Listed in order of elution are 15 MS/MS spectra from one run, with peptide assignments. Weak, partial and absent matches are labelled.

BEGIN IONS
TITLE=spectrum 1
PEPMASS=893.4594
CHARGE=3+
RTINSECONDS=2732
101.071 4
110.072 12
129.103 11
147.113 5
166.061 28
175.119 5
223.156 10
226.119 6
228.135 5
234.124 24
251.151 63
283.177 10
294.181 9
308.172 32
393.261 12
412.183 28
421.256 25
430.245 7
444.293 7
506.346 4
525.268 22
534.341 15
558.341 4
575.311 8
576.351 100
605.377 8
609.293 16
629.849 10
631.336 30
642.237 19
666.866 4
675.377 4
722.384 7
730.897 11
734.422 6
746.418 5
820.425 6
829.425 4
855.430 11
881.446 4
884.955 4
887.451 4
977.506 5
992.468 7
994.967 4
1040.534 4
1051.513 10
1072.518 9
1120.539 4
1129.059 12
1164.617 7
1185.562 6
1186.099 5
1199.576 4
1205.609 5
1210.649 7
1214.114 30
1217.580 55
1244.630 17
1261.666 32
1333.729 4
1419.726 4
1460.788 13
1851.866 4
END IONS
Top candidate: IHGIIAEENKNLQPQGDEDPGKFK as its M+1 isotope
Probability: 0.90
Theoretical neutral mass: 2676.3507 Da
Cleavages seen: 15 of 23
Residues the ladder does not order: E8-N9, K10-L12, P14-Q15, G16-D17, E18-D19, P20-K22
Marked peaks: {"immonium Q": 101.07, "immonium H": 110.07, "y1-H2O": 129.10, "y1": 147.11, "a2": 223.16, "int QP": 226.12, "int NL": 228.14, "b2": 251.15, "int PGK": 283.18, "y2": 294.18, "b3": 308.17, "a4": 393.26, "b4": 421.26, "int PGKF": 430.25, "a5": 506.35, "b5": 534.34, "y5": 576.35, "b6": 605.38, "y11++": 609.29, "int PQGDED": 642.24, "b12++": 666.87, "b13-NH3++": 722.38, "b13++": 730.90, "b7": 734.42, "y7": 820.43, "y23+++": 855.43, "prec-NH3+++": 887.45, "b9": 977.51, "y9": 992.47, "b19++": 1051.51, "y19++": 1072.52, "y20++": 1129.06, "y11-H2O": 1199.58, "y22-NH3++": 1205.61, "y22++": 1214.11, "y11": 1217.58, "b13": 1460.79}

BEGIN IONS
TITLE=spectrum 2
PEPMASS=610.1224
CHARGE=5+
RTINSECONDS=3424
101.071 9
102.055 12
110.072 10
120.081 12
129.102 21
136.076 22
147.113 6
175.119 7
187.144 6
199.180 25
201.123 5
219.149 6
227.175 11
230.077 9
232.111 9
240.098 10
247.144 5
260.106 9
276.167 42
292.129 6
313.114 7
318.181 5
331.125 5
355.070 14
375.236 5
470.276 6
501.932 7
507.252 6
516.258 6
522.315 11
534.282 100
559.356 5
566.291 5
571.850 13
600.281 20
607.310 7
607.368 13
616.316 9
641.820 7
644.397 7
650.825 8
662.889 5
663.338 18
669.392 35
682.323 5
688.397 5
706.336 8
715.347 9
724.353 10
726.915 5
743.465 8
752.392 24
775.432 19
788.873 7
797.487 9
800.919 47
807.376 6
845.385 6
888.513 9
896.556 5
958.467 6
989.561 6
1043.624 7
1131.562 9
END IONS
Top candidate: C[Carbamidomethyl]VIHPLHSSLSSEEQQAVFVKPPAGVTK as its M+1 isotope
Probability: 0.90
Theoretical neutral mass: 3044.5753 Da
Cleavages seen: 12 of 27
Residues the ladder does not order: C1-V2, I3-S9, L10-S11, S12-E13, P22-T27
Marked peaks: {"immonium Q": 101.07, "immonium E": 102.06, "immonium H": 110.07, "immonium F": 120.08, "y1-H2O": 129.10, "y1": 147.11, "a2": 232.11, "b2": 260.11, "int AVF": 318.18, "int FVK": 375.24, "b9-H2O++": 507.25, "b9++": 516.26, "y10++": 522.32, "y11++": 571.85, "y12++": 607.37, "b11++": 616.32, "b12-H2O++": 650.83, "y13-NH3++": 662.89, "y7": 669.39, "b13-H2O++": 715.35, "b13++": 724.35, "y14-NH3++": 726.92, "b14++": 788.87, "y8": 797.49, "y9": 896.56, "y10": 1043.62}

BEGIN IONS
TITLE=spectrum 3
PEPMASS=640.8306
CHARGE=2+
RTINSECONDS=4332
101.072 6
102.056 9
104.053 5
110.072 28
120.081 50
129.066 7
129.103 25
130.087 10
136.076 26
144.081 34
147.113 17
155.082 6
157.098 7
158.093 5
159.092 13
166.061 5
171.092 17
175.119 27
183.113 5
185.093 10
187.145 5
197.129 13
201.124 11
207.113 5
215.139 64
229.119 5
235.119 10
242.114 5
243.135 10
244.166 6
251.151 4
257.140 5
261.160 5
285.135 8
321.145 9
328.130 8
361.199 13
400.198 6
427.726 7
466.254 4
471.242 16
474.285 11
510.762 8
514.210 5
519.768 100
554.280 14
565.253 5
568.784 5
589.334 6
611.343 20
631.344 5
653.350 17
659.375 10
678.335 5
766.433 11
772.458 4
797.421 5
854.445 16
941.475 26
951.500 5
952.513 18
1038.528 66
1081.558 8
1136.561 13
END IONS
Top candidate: EIPSGWHLWR
Probability: 0.99
Theoretical neutral mass: 1279.6462 Da
Cleavages seen: 8 of 9
Residues the ladder does not order: E1-I2
Marked peaks: {"a1": 102.06, "immonium H": 110.07, "int PS-CO": 157.10, "y1-NH3": 158.09, "immonium W": 159.09, "y1": 175.12, "int PS": 185.09, "a2": 215.14, "int PSG": 242.11, "b2": 243.14, "int HL": 251.15, "y2": 361.20, "y6++": 427.73, "y7++": 471.24, "y3": 474.29, "y8-H2O++": 510.76, "y8++": 519.77, "int PSGWH": 565.25, "y4": 611.34, "int PSGWHL": 678.34, "y5": 797.42, "y6": 854.45, "y7": 941.48, "y8": 1038.53}

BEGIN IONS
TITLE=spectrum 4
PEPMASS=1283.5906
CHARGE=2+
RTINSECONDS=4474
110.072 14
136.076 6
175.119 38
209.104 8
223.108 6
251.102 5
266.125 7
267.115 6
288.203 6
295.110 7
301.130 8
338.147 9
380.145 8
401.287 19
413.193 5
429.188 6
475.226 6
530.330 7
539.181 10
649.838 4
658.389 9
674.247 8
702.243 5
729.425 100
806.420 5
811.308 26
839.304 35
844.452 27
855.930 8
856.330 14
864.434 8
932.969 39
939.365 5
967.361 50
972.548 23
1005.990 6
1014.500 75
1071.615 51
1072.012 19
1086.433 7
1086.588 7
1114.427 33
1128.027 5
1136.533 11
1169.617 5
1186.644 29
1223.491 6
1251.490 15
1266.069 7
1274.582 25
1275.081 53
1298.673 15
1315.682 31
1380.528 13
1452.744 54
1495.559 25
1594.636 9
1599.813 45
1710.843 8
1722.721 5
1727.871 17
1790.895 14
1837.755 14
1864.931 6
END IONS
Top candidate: YMEDYHQFHEDVKDAQELLR
Probability: 0.99
Theoretical neutral mass: 2565.1594 Da
Cleavages seen: 18 of 19
Residues the ladder does not order: Y1-M2
Marked peaks: {"immonium H": 110.07, "immonium Y": 136.08, "y1": 175.12, "int HQ": 266.13, "a2": 267.12, "y2": 288.20, "b2": 295.11, "int YH": 301.13, "y3": 401.29, "int HQF": 413.19, "int YHQ": 429.19, "y4": 530.33, "b4": 539.18, "y11-NH3++": 649.84, "y5": 658.39, "a5": 674.25, "b5": 702.24, "y6": 729.43, "a6": 811.31, "b6": 839.30, "y7": 844.45, "y14-NH3++": 855.93, "y14++": 864.43, "y15++": 932.97, "a7": 939.37, "b7": 967.36, "y8": 972.55, "y16-NH3++": 1005.99, "y16++": 1014.50, "y9": 1071.62, "y17++": 1072.01, "a8": 1086.43, "b8": 1114.43, "y18-NH3++": 1128.03, "y18++": 1136.53, "y10-NH3": 1169.62, "y10": 1186.64, "a9": 1223.49, "b9": 1251.49, "prec-H2O++": 1274.58, "prec-NH3++": 1275.08, "y11": 1315.68, "b10": 1380.53, "y12": 1452.74, "b11": 1495.56, "b12": 1594.64, "y13": 1599.81, "y14-NH3": 1710.84, "b13": 1722.72, "y14": 1727.87, "b14": 1837.76, "y15": 1864.93}

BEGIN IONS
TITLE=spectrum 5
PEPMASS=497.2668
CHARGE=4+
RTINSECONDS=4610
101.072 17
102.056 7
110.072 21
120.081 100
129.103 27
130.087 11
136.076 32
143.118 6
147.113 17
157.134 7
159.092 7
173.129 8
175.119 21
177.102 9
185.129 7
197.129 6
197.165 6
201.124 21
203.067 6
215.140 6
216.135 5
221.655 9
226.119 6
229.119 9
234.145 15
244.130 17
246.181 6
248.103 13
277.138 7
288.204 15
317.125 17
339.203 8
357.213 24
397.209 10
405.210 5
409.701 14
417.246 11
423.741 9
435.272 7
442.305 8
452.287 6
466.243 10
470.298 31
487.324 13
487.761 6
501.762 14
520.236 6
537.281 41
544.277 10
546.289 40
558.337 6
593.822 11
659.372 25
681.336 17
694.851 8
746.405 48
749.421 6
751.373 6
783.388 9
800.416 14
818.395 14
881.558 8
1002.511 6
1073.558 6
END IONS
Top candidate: KDLIQSDIAALHHFYSK
Probability: 0.99
Theoretical neutral mass: 1985.0371 Da
Cleavages seen: 14 of 16
Residues the ladder does not order: K1-D2, S6-D7
Marked peaks: {"immonium Q": 101.07, "immonium H": 110.07, "immonium F": 120.08, "y1-H2O": 129.10, "y1-NH3": 130.09, "immonium Y": 136.08, "y1": 147.11, "int IA-CO": 157.13, "int IA": 185.13, "int DL-CO": 201.12, "int SD": 203.07, "a2": 216.14, "b2-H2O": 226.12, "int DL": 229.12, "y2": 234.15, "b2": 244.13, "b3-H2O": 339.20, "b3": 357.21, "y3": 397.21, "y6++": 409.70, "a4": 442.31, "b4-H2O": 452.29, "y7++": 466.24, "b4": 470.30, "y8++": 501.76, "y9++": 537.28, "y4": 544.28, "y10++": 593.82, "y5": 681.34, "y12++": 694.85, "b7-NH3": 783.39, "b7": 800.42, "y6": 818.40, "y8": 1002.51, "y9": 1073.56}

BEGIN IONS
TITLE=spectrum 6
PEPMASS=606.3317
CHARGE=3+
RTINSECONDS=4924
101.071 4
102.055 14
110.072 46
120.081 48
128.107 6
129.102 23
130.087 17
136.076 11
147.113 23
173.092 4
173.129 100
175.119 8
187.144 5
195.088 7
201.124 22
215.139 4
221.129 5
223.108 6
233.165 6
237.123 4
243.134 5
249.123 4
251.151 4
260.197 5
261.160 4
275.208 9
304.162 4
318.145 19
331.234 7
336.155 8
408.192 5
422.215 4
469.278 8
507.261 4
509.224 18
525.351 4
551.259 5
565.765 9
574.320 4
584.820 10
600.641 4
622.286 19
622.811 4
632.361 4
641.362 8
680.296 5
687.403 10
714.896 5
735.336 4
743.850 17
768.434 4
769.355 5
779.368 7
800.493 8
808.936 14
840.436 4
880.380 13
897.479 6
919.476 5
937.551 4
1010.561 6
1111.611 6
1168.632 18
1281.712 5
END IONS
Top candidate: SISTFLGTLENEHLKK
Probability: 0.99
Theoretical neutral mass: 1815.9731 Da
Cleavages seen: 11 of 15
Residues the ladder does not order: S1-I2, S3-T4, N11-E12, H13-L14
Marked peaks: {"immonium E": 102.06, "immonium H": 110.07, "immonium F": 120.08, "y1-H2O": 129.10, "y1-NH3": 130.09, "y1": 147.11, "a2": 173.13, "int TL-CO": 187.14, "b2": 201.12, "int TL": 215.14, "int TF-CO": 221.13, "int FL-CO": 233.17, "int LE": 243.13, "int TF": 249.12, "int HL": 251.15, "int FL": 261.16, "y2": 275.21, "int STF-H2O": 318.15, "int STF": 336.16, "y4": 525.35, "y10++": 584.82, "y11-H2O++": 632.36, "y11++": 641.36, "y12++": 714.90, "y6": 768.43, "y14++": 808.94, "y7": 897.48, "y8": 1010.56, "y9": 1111.61, "y10": 1168.63, "y11": 1281.71}
Looks chimeric with: HGNLEEAEHLLQDAIK, charge 3, m/z 606.31; its peaks: b2 195.09, y2 260.20, y3 331.23, b4 422.22, b5 551.26, y5 574.32, b6 680.30, y6 687.40, y7 800.49, b8 880.38, y8 937.55

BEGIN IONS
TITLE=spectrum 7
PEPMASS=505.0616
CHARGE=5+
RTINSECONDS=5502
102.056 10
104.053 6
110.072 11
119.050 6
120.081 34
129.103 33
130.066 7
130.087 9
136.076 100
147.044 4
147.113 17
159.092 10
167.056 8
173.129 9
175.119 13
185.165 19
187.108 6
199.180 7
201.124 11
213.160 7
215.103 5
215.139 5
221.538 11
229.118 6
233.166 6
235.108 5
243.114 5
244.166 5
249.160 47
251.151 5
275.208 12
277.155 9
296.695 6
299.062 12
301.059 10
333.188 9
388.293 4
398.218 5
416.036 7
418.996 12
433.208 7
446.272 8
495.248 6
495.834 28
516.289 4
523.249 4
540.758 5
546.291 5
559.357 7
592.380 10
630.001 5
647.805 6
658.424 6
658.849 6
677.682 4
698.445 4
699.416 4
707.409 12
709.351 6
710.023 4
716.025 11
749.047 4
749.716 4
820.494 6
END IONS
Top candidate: YIVN[Deamidated]GSHEANKLQDMLDGFIKK
Probability: 0.65
Could also be: YIVNGSHEAN[Deamidated]KLQDMLDGFIKK (0.15); YIVNGSHEANKLQ[Deamidated]DMLDGFIKK (0.10)
These differ only in where the modification sits.
Marked peaks (first sequence): {"immonium E": 102.06, "immonium M": 104.05, "immonium H": 110.07, "immonium F": 120.08, "y1-H2O": 129.10, "y1-NH3": 130.09, "immonium Y": 136.08, "y1": 147.11, "int IV-CO": 185.17, "int VN[Deamidated]-CO": 187.11, "int LD-CO": 201.12, "int IV": 213.16, "int VN[Deamidated]": 215.10, "int LD": 229.12, "a2": 249.16, "y2": 275.21, "b2": 277.16, "y5++": 296.70, "y3": 388.29, "int LDGF": 433.21, "y5": 592.38, "y18+++": 677.68, "y6": 707.41, "y19+++": 716.03, "y20+++": 749.05, "y7": 820.49}

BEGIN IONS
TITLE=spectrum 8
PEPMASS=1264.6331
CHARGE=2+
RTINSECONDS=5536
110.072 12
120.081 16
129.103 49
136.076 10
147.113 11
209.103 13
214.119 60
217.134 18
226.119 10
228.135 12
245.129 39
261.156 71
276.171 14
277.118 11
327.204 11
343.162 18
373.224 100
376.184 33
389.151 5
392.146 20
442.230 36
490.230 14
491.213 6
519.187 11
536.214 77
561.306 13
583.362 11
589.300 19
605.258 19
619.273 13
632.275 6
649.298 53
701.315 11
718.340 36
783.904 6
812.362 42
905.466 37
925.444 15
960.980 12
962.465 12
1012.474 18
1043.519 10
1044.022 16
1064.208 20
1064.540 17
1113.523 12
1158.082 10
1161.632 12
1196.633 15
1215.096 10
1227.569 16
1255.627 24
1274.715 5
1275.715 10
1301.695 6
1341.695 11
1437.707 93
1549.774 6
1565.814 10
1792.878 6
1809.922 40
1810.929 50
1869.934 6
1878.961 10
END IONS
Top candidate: VNIDFEPFKPINTSLYLC[Carbamidomethyl]DNK as its M+1 isotope
Probability: 0.90
Theoretical neutral mass: 2526.2465 Da
Cleavages seen: 17 of 20
Residues the ladder does not order: V1-N2, P7-F8, P10-I11
Marked peaks: {"immonium F": 120.08, "y1-H2O": 129.10, "immonium Y": 136.08, "y1": 147.11, "b2": 214.12, "int PF-CO": 217.13, "int NI": 228.14, "int PF": 245.13, "y2": 261.16, "int FK": 276.17, "int FE": 277.12, "b3": 327.20, "int NID": 343.16, "int PFK": 373.22, "y3": 376.18, "int LC[Carbamidomethyl]D": 389.15, "int DFE": 392.15, "b4": 442.23, "int NIDF": 490.23, "y4-NH3": 519.19, "y4": 536.21, "a5": 561.31, "int PFKPI": 583.36, "b5": 589.30, "y5-NH3": 632.28, "y5": 649.30, "b6-NH3": 701.32, "b6": 718.34, "y6": 812.36, "y15++": 905.47, "y7": 925.44, "y16-H2O++": 960.98, "b8": 962.47, "y8": 1012.47, "y17++": 1043.52, "y17++ iso1": 1044.02, "y9": 1113.52, "y10": 1227.57, "prec-NH3++": 1255.63, "y12": 1437.71, "y13": 1565.81, "y15": 1809.92, "y15 iso1": 1810.93, "b16": 1878.96}

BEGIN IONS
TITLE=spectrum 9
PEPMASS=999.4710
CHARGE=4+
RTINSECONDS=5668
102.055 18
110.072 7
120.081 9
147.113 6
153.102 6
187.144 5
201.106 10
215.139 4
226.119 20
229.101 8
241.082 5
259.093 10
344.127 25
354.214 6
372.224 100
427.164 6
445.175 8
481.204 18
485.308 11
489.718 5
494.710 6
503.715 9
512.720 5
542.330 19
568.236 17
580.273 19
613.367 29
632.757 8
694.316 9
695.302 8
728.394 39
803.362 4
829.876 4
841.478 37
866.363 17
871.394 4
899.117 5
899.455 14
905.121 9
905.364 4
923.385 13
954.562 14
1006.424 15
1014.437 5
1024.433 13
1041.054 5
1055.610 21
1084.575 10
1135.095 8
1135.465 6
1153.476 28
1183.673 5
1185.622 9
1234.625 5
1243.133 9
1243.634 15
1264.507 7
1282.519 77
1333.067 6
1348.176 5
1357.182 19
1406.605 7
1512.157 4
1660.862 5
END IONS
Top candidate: [Carbamyl]-ATEHVNGNGTEEPMDTTSAVIHSENFQTLLDAGLPQK
Probability: 0.99
Theoretical neutral mass: 3993.8651 Da
Cleavages seen: 24 of 36
Residues the ladder does not order: A1-N6, G7-N8, P13-M14, A19-I21, S23-N25, P35-Q36
Marked peaks: {"immonium E": 102.06, "immonium H": 110.07, "immonium F": 120.08, "y1": 147.11, "int TL-CO": 187.14, "int PM-CO": 201.11, "int TL": 215.14, "int PQ": 226.12, "int PM": 229.10, "int EE-H2O": 241.08, "int EE": 259.09, "int PMD": 344.13, "y3-H2O": 354.21, "y3": 372.22, "int PMDT": 445.18, "y4": 485.31, "b10-H2O++": 503.72, "b10++": 512.72, "y5": 542.33, "b11-H2O++": 568.24, "y6": 613.37, "b12-H2O++": 632.76, "b6": 695.30, "y7": 728.39, "y8": 841.48, "b8": 866.36, "y16++": 899.46, "y25+++": 905.12, "b17-H2O++": 905.36, "b9": 923.39, "y9": 954.56, "b10-H2O": 1006.42, "b28+++": 1014.44, "b10": 1024.43, "y19++": 1041.05, "y10": 1055.61, "y20++": 1084.58, "y21++": 1135.10, "b11-H2O": 1135.47, "b11": 1153.48, "y11": 1183.67, "y22++": 1185.62, "y23-NH3++": 1234.63, "y23++": 1243.13, "y23++ iso1": 1243.63, "b12-H2O": 1264.51, "b12": 1282.52, "b25++": 1333.07, "y25-H2O++": 1348.18, "y25++": 1357.18, "b26++": 1406.61, "b28-H2O++": 1512.16, "y15": 1660.86}

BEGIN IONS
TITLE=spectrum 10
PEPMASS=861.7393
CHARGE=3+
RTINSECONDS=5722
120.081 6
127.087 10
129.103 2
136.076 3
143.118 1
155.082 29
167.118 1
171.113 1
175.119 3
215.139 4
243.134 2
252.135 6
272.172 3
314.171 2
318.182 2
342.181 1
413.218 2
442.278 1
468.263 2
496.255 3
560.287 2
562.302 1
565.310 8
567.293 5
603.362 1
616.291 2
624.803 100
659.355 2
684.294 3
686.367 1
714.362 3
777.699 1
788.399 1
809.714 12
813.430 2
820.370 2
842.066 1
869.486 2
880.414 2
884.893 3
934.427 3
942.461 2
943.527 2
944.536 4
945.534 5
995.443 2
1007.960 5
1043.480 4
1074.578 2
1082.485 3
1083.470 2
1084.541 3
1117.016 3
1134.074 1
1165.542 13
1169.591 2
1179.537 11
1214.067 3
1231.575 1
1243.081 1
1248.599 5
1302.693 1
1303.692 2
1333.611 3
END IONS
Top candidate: [Acetyl]-GGPPFAFVEFEDPRDAEDAVYGR
Probability: 0.90
Theoretical neutral mass: 2582.1714 Da
Cleavages seen: 13 of 22
Residues the ladder does not order: G1-G2, F10-D12, P13-R14, A16-D18, A19-G22
Marked peaks: {"immonium F": 120.08, "int GP-CO": 127.09, "immonium Y": 136.08, "int AV-CO": 143.12, "int GP": 155.08, "int AV": 171.11, "y1": 175.12, "int GPP": 252.14, "int AFV": 318.18, "int PPF": 342.18, "int PPFA": 413.22, "int PPFAF": 560.29, "int PFAFV": 562.30, "y5": 565.31, "y11-NH3++": 616.29, "y11++": 624.80, "int PPFAFV": 659.36, "int PRDAED": 684.29, "y21+++": 809.71, "y14++": 820.37, "y8": 880.41, "y15++": 884.89, "y16++": 934.43, "y9": 995.44, "y17++": 1007.96, "y18++": 1043.48, "y19++": 1117.02, "y20++": 1165.54, "y21++": 1214.07, "y11-NH3": 1231.58, "y11": 1248.60}

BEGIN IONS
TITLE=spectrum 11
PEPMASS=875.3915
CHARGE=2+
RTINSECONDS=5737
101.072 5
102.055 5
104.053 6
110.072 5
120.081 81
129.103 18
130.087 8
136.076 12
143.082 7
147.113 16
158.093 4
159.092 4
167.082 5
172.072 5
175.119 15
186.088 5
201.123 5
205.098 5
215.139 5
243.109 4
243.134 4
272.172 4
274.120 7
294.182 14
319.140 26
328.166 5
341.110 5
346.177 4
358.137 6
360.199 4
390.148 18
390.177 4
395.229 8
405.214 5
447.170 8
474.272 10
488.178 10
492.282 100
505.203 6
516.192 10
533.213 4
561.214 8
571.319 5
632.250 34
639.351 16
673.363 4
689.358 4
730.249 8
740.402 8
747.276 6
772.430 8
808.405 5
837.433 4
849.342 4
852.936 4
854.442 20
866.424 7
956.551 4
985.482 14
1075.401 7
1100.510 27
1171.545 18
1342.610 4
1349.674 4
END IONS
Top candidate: QMFGNADMNTFPTFK as its M+1 isotope
Probability: 0.85
Theoretical neutral mass: 1747.7698 Da
Cleavages seen: 11 of 14
Residues the ladder does not order: Q1-F3, G4-N5
Marked peaks: {"a1": 101.07, "immonium M": 104.05, "immonium F": 120.08, "y1-H2O": 129.10, "y1-NH3": 130.09, "y1": 147.11, "int NA-CO": 158.09, "int GN": 172.07, "int NA": 186.09, "int FG": 205.10, "int GNA": 243.11, "y2": 294.18, "int FGN": 319.14, "int TFP-H2O": 328.17, "int TFP": 346.18, "int GNAD": 358.14, "b3-NH3": 390.15, "int FGNA": 390.18, "y3": 395.23, "b4-NH3": 447.17, "y4-H2O": 474.27, "y4": 492.28, "b5-NH3": 561.21, "b6-NH3": 632.25, "y5": 639.35, "y6": 740.40, "b7-NH3": 747.28, "y7": 854.44, "y8": 985.48, "y9": 1100.51, "y10": 1171.55, "y12": 1342.61}

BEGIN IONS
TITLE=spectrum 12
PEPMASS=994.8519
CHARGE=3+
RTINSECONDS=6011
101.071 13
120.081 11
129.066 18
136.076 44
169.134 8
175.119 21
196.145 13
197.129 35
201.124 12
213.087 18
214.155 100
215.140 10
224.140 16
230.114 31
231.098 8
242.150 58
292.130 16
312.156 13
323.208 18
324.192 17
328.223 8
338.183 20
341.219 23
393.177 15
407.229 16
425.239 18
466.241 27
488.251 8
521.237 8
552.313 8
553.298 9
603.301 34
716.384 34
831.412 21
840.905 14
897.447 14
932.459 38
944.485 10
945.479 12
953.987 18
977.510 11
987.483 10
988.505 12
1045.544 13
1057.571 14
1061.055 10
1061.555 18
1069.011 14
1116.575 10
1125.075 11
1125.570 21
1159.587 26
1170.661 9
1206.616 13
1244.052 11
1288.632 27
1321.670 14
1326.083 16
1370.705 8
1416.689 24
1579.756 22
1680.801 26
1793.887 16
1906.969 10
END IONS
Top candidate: QIVTQYQTIILTYQENLTDLHQYR as its M+1 isotope
Probability: 0.90
Theoretical neutral mass: 2980.5294 Da
Cleavages seen: 20 of 23
Residues the ladder does not order: Q1-I2, T4-Q5, T8-I9
Marked peaks: {"a1": 101.07, "immonium Y": 136.08, "y1": 175.12, "int TI-H2O": 197.13, "int VT": 201.12, "a2": 214.16, "int TI": 215.14, "b2-H2O": 224.14, "int TQ": 230.11, "b2": 242.15, "int QY": 292.13, "b3-H2O": 323.21, "b3-NH3": 324.19, "int TII": 328.22, "y2": 338.18, "b3": 341.22, "int TQY": 393.18, "b4-NH3": 425.24, "y3": 466.24, "int TQYQ": 521.24, "b5-H2O": 552.31, "b5-NH3": 553.30, "y4": 603.30, "y5": 716.38, "y6": 831.41, "y13++": 840.91, "y14++": 897.45, "y7": 932.46, "b8-H2O": 944.49, "y15++": 953.99, "y8": 1045.54, "b9-H2O": 1057.57, "y17++": 1061.06, "y17++ iso1": 1061.56, "y18-NH3++": 1116.58, "y18++": 1125.08, "y18++ iso1": 1125.57, "y9": 1159.59, "b10-H2O": 1170.66, "y19++": 1206.62, "y10": 1288.63, "y22++": 1370.71, "y11": 1416.69, "y12": 1579.76, "y13": 1680.80, "y14": 1793.89, "y15": 1906.97}

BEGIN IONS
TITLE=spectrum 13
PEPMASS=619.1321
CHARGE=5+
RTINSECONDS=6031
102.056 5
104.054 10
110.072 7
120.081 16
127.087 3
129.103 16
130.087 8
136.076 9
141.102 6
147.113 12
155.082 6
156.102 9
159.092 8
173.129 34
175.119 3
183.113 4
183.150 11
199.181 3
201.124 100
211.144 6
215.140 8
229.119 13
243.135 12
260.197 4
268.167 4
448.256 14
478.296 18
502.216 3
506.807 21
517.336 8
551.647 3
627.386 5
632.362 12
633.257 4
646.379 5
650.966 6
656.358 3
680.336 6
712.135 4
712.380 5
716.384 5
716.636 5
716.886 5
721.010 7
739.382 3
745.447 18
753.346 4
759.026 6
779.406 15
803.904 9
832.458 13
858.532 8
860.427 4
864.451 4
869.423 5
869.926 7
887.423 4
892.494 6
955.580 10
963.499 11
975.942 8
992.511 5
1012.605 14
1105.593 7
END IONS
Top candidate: DIEIIHEELQLKDEEMIGPIIDKLEK as its M+1 isotope
Probability: 0.90
Theoretical neutral mass: 3089.6206 Da
Cleavages seen: 8 of 25
Residues the ladder does not order: D1-I2, E3-I17, K23-E25
Marked peaks: {"immonium E": 102.06, "immonium M": 104.05, "immonium H": 110.07, "int GP-CO": 127.09, "y1-H2O": 129.10, "y1-NH3": 130.09, "y1": 147.11, "int GP": 155.08, "int PI-CO": 183.15, "a2": 201.12, "int PI": 211.14, "int IE-CO": 215.14, "b2": 229.12, "int IE": 243.14, "int IGP": 268.17, "y8++": 478.30, "int KDEE": 502.22, "y9++": 506.81, "y4": 517.34, "y5": 632.36, "y6": 745.45, "y7": 858.53, "y8": 955.58, "y9": 1012.61}

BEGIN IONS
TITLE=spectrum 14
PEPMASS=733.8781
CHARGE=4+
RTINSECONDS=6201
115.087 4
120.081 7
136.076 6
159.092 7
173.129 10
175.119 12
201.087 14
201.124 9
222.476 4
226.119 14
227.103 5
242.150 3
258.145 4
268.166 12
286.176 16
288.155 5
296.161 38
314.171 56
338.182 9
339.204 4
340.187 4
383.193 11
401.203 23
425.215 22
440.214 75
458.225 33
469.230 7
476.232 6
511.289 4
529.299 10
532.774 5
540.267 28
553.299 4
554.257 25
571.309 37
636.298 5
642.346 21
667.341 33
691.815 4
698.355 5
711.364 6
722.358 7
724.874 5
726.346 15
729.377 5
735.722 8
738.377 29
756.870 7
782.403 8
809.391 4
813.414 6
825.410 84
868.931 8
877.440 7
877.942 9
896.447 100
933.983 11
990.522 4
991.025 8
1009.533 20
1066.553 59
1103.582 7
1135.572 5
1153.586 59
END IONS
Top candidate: [Acetyl]-EGLEAWPQLLQLLQHSTHSPHSPER
Probability: 0.90
Theoretical neutral mass: 2931.4628 Da
Cleavages seen: 10 of 24
Residues the ladder does not order: E1-W6, P7-Q8, L13-Q14, H15-H18, P20-E24
Marked peaks: {"immonium W": 159.09, "y1": 175.12, "a2": 201.09, "a3": 314.17, "y11++": 636.30, "y12-NH3++": 691.82, "y6": 722.36, "prec-H2O++++": 729.38, "y19+++": 735.72, "y13++": 756.87, "y7": 809.39, "y14++": 813.41, "y15-NH3++": 868.93, "y15++": 877.44, "y15++ iso1": 877.94, "y16++": 933.98, "y17++": 990.52, "y17++ iso1": 991.03}

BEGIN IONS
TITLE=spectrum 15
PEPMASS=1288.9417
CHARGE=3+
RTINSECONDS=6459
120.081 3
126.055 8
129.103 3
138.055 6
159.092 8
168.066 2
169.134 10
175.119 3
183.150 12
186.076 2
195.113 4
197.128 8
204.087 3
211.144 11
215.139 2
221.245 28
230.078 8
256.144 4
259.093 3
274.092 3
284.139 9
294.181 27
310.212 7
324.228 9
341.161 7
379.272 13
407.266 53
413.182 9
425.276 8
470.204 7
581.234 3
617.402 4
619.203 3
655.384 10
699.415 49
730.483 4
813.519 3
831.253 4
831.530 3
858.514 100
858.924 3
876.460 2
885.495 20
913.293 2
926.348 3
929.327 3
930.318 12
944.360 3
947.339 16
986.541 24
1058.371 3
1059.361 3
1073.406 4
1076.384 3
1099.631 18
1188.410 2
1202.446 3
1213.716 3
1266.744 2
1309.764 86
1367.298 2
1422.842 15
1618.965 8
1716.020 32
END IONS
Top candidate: DNMEEDNVEESEEEGPWEPPVLPILTWPVLQSR as its M+1 isotope
Probability: 0.90
Theoretical neutral mass: 3862.7884 Da
Cleavages seen: 13 of 32
Residues the ladder does not order: D1-N2, M3-E5, D6-V8, E10-E18, P20-V21, P23-I24, P28-S32
Marked peaks: {"immonium W": 159.09, "int PV-CO": 169.13, "y1": 175.12, "int LP-CO": 183.15, "int PP": 195.11, "int PV": 197.13, "int LP": 211.14, "int LT": 215.14, "b2": 230.08, "int PW-CO": 256.14, "int EE": 259.09, "int PW": 284.14, "int PPV": 294.18, "int PVL": 310.21, "int LPI": 324.23, "int GPW": 341.16, "int PPVL": 407.27, "int PWE": 413.18, "int PILT": 425.28, "int EGPW": 470.20, "int PPVLPI": 617.40, "b5": 619.20, "y11++": 655.38, "y6": 699.42, "b7-NH3": 831.25, "y15++": 858.51, "y7": 885.50, "b8-H2O": 929.33, "b8-NH3": 930.32, "b8": 947.34, "y8": 986.54, "b9-H2O": 1058.37, "b9-NH3": 1059.36, "b9": 1076.38, "y9": 1099.63, "b10-NH3": 1188.41, "y11": 1309.76, "y12": 1422.84, "y14": 1618.97, "y15": 1716.02}

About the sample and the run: The material is from Homo sapiens. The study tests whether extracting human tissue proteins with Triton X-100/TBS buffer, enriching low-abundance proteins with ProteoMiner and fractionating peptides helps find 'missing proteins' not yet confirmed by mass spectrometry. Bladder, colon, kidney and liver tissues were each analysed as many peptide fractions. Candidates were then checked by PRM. Conditions of this sample: material: bladder tissue; method: LC-MS/MS, Q Exactive HF. The digest was prepared with trypsin. Spectra were acquired by HCD fragmentation.